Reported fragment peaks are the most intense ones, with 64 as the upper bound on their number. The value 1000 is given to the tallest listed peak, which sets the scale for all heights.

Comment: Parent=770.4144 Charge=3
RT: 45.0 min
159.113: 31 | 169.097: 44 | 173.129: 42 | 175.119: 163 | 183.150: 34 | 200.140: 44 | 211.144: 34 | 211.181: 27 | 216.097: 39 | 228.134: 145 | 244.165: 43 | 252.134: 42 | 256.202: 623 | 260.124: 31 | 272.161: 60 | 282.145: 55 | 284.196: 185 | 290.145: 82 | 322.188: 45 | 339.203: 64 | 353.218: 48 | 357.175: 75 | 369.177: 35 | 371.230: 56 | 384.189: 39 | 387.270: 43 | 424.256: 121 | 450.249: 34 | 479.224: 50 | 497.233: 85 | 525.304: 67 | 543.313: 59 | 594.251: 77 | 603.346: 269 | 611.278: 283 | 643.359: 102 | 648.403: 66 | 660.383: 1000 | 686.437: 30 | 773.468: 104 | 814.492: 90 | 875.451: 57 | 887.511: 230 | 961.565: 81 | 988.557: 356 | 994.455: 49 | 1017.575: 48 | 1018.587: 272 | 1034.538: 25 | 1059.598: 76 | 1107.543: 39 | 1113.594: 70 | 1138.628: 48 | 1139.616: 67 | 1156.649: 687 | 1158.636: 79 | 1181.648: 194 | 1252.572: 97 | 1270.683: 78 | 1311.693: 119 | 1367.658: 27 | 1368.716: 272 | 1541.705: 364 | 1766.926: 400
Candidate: (cam)-LLSATPPSSQNPATNIPLQFR - more likely than not
Annotated peaks:
ion	m/z
y5	660.38
y10	1156.65
a2	256.20
y16	1766.93
y8	988.56
int PPSSQN	611.28
y7	887.51
b2	284.20
y1	175.12
int NI	228.13
b4-H2O	424.26
y6	773.47
y5-NH3	643.36
int PPSSQ	497.23
y11	1270.68
y9	1059.60
int SATP	357.18
y10-NH3	1139.62
b5-H2O	525.30
int PLQ	339.20
int LSA	272.16
b5	543.31
y16-NH3^2+	875.45
b3	371.23
int PPS	282.15
y10-H2O	1138.63
b3-H2O	353.22
y2	322.19
int NI-CO	200.14
int PA	169.10
int SQ	216.10
int NPAT	384.19
int PPSS	369.18
y3	450.25
int IP-CO	183.15
int IP	211.14
int SAT	260.12

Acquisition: Source species: Mus musculus. Recorded for this sample: strain: C57BL/6; material: knee joint cartilage; health: osteoarthritis (anterior cruciate ligament transection). Proteins were digested with trypsin. Recorded on Q Exactive HF.